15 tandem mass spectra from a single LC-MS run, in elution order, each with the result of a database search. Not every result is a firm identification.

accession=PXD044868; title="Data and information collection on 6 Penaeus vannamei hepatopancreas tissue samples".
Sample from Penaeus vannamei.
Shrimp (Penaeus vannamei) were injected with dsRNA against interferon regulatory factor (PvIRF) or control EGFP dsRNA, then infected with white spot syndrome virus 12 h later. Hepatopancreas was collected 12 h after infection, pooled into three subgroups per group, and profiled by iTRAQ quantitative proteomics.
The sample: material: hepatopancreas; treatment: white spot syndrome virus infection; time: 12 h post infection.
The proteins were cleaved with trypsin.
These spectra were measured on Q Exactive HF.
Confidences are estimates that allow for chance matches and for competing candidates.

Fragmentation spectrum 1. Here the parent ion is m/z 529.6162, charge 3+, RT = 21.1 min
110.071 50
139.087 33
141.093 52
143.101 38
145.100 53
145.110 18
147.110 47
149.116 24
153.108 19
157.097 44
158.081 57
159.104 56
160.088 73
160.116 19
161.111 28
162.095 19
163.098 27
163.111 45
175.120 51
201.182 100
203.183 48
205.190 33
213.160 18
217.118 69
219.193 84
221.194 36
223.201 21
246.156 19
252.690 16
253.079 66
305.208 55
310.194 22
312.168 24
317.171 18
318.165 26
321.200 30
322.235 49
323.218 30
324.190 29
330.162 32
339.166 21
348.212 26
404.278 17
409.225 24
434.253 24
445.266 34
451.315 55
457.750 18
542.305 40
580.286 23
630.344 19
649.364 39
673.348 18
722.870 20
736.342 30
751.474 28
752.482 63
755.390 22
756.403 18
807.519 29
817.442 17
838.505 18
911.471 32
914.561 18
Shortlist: {"[iTRAQ8plex]-RGEP[Oxidation]GPMGGVGPR": "40%", "something unlisted": "60%"}
Fragment ions:
175.12	y1
312.17	y3-NH3
324.19	b3++
409.23	b5++
457.75	b6++
542.31	y6
580.29	b9++
630.34	b3-NH3
673.35	y7
817.44	b5

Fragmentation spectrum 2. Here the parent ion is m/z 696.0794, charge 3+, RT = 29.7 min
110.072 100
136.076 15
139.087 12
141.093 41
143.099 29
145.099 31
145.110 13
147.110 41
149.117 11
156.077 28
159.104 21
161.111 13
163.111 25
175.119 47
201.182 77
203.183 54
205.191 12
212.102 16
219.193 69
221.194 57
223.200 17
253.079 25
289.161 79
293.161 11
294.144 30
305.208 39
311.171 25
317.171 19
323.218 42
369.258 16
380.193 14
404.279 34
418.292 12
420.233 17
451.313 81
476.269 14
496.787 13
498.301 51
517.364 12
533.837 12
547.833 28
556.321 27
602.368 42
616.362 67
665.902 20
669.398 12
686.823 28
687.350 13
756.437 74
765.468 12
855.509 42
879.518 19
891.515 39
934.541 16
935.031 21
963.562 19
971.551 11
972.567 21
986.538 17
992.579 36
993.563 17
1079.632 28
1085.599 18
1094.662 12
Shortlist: {"[iTRAQ8plex]-K[iTRAQ8plex]EEVHVSLGPQVR": "99%"}
Matched intensity: 28%; Termini: one end was not made by the enzyme
Fragment ions:
110.07	imm(H)
175.12	y1
369.26	b1++
496.79	y9++
498.30	b3++
547.83	b4++
556.32	y5
616.36	b5++
665.90	b6++
669.40	y6
756.44	y7
855.51	y8
992.58	y9
1094.66	b4

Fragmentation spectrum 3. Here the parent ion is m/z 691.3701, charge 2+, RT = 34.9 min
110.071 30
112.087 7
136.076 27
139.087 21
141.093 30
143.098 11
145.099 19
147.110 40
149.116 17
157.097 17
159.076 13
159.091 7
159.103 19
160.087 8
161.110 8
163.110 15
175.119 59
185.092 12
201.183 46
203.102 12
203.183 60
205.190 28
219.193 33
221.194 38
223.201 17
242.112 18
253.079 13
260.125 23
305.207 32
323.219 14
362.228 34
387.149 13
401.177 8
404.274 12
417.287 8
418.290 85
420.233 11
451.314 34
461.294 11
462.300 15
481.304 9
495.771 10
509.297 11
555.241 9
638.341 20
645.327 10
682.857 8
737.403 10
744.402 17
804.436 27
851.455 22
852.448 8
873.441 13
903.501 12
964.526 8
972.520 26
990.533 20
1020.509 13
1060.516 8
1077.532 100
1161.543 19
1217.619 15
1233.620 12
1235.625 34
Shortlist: {"[iTRAQ8plex]-GFEVNINER": "99%"}
Matched intensity: 18%; From protein: Dipeptidyl peptidase 1 (C7M84_019188, A0A423SFG7); Residues: 83-91; Taxon: Penaeus vannamei; Termini: one end was not made by the enzyme
Fragment ions:
112.09	imm(R-NH3)
175.12	y1
362.23	b1
401.18	y3-NH3
481.30	a2
509.30	b2
638.34	b3
645.33	y5
682.86	parent-NH3++
737.40	b4
744.40	y6
851.46	b5
873.44	y7
964.53	b6
1020.51	y8

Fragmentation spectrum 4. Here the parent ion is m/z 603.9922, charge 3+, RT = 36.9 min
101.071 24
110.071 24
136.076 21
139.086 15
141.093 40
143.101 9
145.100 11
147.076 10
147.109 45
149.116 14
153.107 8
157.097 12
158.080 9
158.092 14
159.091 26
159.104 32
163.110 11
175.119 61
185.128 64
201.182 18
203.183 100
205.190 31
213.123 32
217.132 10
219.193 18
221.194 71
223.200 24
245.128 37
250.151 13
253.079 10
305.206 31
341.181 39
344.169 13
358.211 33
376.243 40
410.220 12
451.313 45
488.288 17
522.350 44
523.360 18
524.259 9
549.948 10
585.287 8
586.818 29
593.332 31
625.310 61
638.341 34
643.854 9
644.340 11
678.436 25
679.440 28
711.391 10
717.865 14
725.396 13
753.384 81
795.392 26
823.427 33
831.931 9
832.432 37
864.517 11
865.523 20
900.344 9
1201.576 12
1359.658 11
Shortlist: {"[iTRAQ8plex]-AFDK[iTRAQ8plex]DTYWR": "99%"}
Matched intensity: 23%; From protein: Metalloendopeptidase (C7M84_020532, A0A3R7QAF3); Residues: 186-194; Taxon: Penaeus vannamei; Termini: one end was not made by the enzyme
Fragment ions:
136.08	imm(Y)
158.09	y1-NH3
159.09	imm(W)
175.12	y1
344.17	y2-NH3
376.24	b1
524.26	y3
586.82	y6++
593.33	b5++
625.31	y4
638.34	b3
643.85	b6++
644.34	y7++
717.87	y8++
725.40	b7++

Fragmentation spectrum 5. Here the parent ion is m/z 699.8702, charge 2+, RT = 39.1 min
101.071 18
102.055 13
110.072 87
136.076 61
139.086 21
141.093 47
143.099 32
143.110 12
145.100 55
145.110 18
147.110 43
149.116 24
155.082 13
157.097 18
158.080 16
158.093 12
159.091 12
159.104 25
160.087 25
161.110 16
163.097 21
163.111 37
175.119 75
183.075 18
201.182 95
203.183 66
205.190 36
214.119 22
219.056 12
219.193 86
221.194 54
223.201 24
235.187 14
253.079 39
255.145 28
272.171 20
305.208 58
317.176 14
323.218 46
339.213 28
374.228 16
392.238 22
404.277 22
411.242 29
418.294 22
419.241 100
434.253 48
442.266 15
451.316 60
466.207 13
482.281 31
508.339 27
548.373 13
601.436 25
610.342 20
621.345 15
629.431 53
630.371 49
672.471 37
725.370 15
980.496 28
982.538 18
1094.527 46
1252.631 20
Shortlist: {"[iTRAQ8plex]-STQIMDFPR": "60%", "something unlisted": "40%"}
Fragment ions:
101.07	imm(Q)
158.09	y1-NH3
175.12	y1
255.15	y2-NH3
272.17	y2
392.24	b1
419.24	y3
621.35	b3
980.50	b6

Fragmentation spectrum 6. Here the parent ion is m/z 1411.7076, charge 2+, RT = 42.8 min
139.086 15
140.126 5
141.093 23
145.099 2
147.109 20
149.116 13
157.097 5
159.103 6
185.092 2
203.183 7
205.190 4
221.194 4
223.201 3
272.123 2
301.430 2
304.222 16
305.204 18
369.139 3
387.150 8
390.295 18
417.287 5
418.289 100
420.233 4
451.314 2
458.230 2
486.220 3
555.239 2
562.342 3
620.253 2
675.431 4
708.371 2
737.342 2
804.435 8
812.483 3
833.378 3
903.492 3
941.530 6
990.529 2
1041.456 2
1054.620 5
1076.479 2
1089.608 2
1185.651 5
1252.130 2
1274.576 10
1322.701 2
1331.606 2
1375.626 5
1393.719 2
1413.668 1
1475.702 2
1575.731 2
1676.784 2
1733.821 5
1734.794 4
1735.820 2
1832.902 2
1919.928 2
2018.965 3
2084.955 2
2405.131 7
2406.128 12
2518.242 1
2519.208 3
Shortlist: {"[iTRAQ8plex]-LPSSDVSVGTTVTPTGWGRPSDSASG": "90%"}
Matched intensity: 50%; Termini: one end was not made by the enzyme
Fragment ions:
157.10	internal VG
185.09	internal PS
272.12	internal PSS
387.15	internal PSSD
390.30	a1
418.29	b1
486.22	internal PSSDV
620.25	y7
804.44	b5
833.38	y9
903.49	b6
990.53	b7
1076.48	y11
1089.61	b8
1274.58	y13
1375.63	y14
1575.73	y16
1676.78	y17
1733.82	y18
1832.90	y19
1919.93	y20
2018.97	y21
2405.13	y25
2406.13	y25 isotope

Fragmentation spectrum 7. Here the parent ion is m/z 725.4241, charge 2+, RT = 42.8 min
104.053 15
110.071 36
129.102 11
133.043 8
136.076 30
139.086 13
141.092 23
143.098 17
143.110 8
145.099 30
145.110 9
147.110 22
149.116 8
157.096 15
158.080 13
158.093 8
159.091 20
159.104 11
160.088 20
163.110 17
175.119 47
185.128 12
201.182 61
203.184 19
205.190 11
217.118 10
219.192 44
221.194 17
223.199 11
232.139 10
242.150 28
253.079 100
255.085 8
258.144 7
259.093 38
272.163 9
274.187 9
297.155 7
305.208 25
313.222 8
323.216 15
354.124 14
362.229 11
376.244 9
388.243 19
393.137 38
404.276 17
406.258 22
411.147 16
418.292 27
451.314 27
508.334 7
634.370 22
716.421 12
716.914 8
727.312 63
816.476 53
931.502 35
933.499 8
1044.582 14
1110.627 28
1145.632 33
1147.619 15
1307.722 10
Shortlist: {"[iTRAQ8plex]-TIN[Deamidated]QVMLLGR": "99%"}
Matched intensity: 18%; From protein: Putative single-stranded DNA-binding protein, mitochondrial (C7M84_012726, A0A3R7LZV7); Residues: 45-54; Taxon: Penaeus vannamei
Fragment ions:
104.05	imm(M)
158.09	y1-NH3
175.12	y1
232.14	y2
406.26	b1
634.37	b3
716.42	parent-H2O++
716.91	parent-NH3++
816.48	y7
931.50	y8
1044.58	y9

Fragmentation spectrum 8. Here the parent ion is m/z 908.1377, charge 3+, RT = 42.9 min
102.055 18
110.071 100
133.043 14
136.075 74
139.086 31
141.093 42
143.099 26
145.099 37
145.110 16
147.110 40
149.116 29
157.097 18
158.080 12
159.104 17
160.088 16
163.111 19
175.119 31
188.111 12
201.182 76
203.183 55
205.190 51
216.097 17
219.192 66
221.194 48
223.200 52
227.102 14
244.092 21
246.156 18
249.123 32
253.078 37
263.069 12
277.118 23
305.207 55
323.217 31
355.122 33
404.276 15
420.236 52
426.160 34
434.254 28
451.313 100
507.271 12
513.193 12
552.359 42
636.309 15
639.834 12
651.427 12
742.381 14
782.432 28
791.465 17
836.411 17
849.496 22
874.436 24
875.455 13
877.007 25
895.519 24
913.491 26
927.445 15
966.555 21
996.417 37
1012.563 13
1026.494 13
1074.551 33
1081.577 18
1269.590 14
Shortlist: {"K[iTRAQ8plex]YADIADQSADDLVDM[Oxidation]VTK[iTRAQ8plex]": "95%"}
Matched intensity: 21%; From protein: Spz1 (G5CJW3); Residues: 91-109; Taxon: Penaeus vannamei
Fragment ions:
136.08	imm(Y)
451.31	y1
552.36	y2
639.83	b9-H2O++
651.43	y3
782.43	b4
849.50	y5-CH4SO
895.52	b5
913.49	y5
966.56	b6
1012.56	y6
1081.58	b7

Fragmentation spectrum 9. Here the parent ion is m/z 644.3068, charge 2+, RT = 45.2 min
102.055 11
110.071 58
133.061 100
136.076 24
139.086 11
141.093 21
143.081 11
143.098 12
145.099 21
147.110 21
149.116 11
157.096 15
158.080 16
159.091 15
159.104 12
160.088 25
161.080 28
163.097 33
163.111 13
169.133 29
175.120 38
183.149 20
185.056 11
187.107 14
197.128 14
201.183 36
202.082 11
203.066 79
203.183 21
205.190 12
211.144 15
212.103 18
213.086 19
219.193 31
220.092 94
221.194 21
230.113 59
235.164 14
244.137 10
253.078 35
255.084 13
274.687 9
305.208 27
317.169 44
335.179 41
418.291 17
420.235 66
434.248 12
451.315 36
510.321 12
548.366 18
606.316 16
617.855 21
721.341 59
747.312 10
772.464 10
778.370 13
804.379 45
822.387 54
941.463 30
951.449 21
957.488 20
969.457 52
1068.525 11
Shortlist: {"[iTRAQ8plex]-DWDTFVSN": "99%"}
Matched intensity: 38%; Termini: one end was not made by the enzyme
Fragment ions:
133.06	y1
159.09	imm(W)
202.08	y2-H2O
203.07	y2-NH3
220.09	y2
420.24	b1
606.32	b2
721.34	b3
804.38	b4-H2O
822.39	b4
941.46	a5
951.45	b5-H2O
969.46	b5
1068.53	b6

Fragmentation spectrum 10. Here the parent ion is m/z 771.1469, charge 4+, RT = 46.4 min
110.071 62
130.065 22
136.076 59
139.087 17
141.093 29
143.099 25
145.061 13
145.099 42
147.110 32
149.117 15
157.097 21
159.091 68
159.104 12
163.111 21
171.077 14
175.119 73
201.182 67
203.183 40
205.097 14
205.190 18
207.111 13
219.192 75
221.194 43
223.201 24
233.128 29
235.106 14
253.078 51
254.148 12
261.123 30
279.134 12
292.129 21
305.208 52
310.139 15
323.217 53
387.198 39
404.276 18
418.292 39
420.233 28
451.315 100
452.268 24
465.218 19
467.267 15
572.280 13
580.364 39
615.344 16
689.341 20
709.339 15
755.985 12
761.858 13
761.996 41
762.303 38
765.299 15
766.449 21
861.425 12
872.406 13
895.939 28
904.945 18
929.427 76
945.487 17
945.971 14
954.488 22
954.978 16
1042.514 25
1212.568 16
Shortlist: {"[iTRAQ8plex]-FYSNNDEDK[iTRAQ8plex]SVPYFWEK[iTRAQ8plex] via the M+1 peak": "65%", "something unlisted": "35%"}
Fragment ions:
136.08	imm(Y)
159.09	imm(W)
451.32	y1
580.36	y2
615.34	b2
766.45	y3
861.43	b9++
895.94	b10-H2O++
904.95	b10++
945.49	b11-H2O++
945.97	b11-NH3++
954.49	b11++

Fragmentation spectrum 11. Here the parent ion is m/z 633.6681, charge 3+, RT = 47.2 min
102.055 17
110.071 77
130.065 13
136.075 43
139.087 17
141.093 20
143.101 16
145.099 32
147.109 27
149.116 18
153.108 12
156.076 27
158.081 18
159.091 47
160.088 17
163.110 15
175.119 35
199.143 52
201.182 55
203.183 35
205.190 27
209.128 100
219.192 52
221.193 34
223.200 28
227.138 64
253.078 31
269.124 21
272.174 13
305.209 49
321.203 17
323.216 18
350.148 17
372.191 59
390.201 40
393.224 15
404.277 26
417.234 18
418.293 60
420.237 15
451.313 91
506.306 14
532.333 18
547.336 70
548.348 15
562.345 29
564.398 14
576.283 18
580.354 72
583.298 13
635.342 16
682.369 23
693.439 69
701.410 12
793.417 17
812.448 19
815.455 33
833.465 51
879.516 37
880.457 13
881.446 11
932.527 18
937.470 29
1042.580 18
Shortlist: {"[iTRAQ8plex]-IEPGNFGSGTELFAR": "99%"}
Matched intensity: 19%; From protein: D-beta-hydroxybutyrate dehydrogenase, mitochondrial (C7M84_002631, A0A423TQD0); Residues: 242-256; Taxon: Penaeus vannamei; Termini: one end was not made by the enzyme
Fragment ions:
102.06	imm(E)
175.12	y1
305.21	intact tag
393.22	y3
418.29	b1
506.31	y4
547.34	b2
635.34	y5
701.41	b4
793.42	y7
815.46	b5
880.46	y8
937.47	y9

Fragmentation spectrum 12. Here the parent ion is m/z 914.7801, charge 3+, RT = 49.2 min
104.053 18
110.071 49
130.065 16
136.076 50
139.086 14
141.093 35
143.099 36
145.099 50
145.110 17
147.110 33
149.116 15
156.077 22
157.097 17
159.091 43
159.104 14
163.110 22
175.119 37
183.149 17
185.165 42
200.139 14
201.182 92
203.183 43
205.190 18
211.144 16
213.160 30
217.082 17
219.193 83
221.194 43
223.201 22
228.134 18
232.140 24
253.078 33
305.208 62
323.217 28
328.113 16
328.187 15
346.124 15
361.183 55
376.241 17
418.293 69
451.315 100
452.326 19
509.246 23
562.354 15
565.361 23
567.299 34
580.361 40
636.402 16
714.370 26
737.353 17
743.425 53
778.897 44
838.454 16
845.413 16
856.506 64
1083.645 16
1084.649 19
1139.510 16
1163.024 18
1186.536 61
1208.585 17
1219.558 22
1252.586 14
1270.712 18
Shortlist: {"[iTRAQ8plex]-IFAWPHRDNN[Deamidated]GIEYTFDEGR": "70%", "something unlisted": "30%"}
Fragment ions:
110.07	imm(H)
136.08	imm(Y)
159.09	imm(W)
175.12	y1
232.14	y2
361.18	y3
418.29	b1
565.36	b2
636.40	b3
778.90	b10++
1163.02	y19++
1186.54	y10

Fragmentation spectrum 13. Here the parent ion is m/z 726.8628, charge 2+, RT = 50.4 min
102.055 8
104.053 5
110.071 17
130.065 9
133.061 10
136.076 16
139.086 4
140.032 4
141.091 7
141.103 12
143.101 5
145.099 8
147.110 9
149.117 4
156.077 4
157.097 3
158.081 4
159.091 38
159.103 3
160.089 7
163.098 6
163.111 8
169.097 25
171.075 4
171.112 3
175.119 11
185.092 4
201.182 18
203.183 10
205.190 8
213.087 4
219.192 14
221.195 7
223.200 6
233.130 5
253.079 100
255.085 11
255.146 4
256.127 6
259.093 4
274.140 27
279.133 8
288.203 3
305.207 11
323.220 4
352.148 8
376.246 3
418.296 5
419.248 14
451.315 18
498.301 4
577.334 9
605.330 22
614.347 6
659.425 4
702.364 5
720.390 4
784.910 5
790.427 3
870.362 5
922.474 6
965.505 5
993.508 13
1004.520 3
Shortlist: {"[iTRAQ8plex]-NWPYGAWPAS": "98%"}
Matched intensity: 24%; Termini: one end was not made by the enzyme
Fragment ions:
136.08	imm(Y)
159.09	imm(W)
256.13	y3-H2O
274.14	y3
419.25	b1
577.33	a2
605.33	b2
922.47	b5
993.51	b6

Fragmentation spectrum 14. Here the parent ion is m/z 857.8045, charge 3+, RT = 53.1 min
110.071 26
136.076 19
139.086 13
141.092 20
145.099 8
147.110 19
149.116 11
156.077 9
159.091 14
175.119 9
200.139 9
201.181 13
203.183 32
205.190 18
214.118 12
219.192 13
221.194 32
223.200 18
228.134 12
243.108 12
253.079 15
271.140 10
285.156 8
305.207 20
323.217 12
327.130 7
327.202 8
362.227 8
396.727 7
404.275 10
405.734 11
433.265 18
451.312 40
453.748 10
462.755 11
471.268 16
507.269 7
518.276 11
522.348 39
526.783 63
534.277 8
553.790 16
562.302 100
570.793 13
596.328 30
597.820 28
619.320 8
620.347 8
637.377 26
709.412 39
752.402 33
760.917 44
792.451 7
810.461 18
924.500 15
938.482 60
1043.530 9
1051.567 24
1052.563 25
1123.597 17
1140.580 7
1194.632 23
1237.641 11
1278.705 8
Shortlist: {"[iTRAQ8plex]-GAYLTNQAAVNLIWDDAK[iTRAQ8plex]": "99%"}
Matched intensity: 40%; From protein: GH5 family protein GH5E (C7M84_015683, A0A423SQ44); Residues: 187-204; Taxon: Penaeus vannamei; Termini: one end was not made by the enzyme
Fragment ions:
136.08	imm(Y)
159.09	imm(W)
271.14	internal QAA
327.20	internal VNL
362.23	b1
433.27	b2
451.31	y1
522.35	y2
596.33	b3
620.35	y3-NH3
637.38	y3
709.41	b4
752.40	y4
792.45	b5-H2O
810.46	b5
924.50	b6
938.48	y5
1051.57	y6
1052.56	b7
1123.60	b8
1194.63	b9
1278.71	y8

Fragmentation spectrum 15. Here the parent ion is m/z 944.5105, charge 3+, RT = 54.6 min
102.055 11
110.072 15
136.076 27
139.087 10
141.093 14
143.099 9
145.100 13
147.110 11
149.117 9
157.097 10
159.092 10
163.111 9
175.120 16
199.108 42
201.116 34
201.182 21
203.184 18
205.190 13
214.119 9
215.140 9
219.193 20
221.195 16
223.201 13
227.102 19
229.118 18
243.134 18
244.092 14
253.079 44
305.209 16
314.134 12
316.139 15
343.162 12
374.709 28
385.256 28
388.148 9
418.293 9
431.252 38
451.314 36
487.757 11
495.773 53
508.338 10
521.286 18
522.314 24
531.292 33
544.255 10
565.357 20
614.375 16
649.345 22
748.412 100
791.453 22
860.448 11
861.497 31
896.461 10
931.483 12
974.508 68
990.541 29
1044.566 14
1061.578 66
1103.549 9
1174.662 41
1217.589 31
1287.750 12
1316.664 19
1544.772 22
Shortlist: {"[iTRAQ8plex]-TDQVIEALIN[Deamidated]LVNEPEPEHPLR": "50%", "[iTRAQ8plex]-TDQVIEALINLVNEPEPEHPLR via the M+1 peak": "40%"}
Fragment ions for the first candidate:
102.06	imm(E)
110.07	imm(H)
175.12	y1
199.11	internal EP-CO
214.12	internal VN
215.14	internal IE-CO
227.10	internal EP
229.12	internal IN[Deamidated]
243.13	internal IE
244.09	internal DQ
343.16	internal DQV
374.71	y6++
385.26	y3
487.76	y8++
521.29	b2
522.31	y4
649.35	b3
748.41	b4
861.50	b5
974.51	y8
990.54	b6
1061.58	b7
1103.55	y9
1174.66	b8
1217.59	y10
1287.75	b9
1316.66	y11
1544.77	y13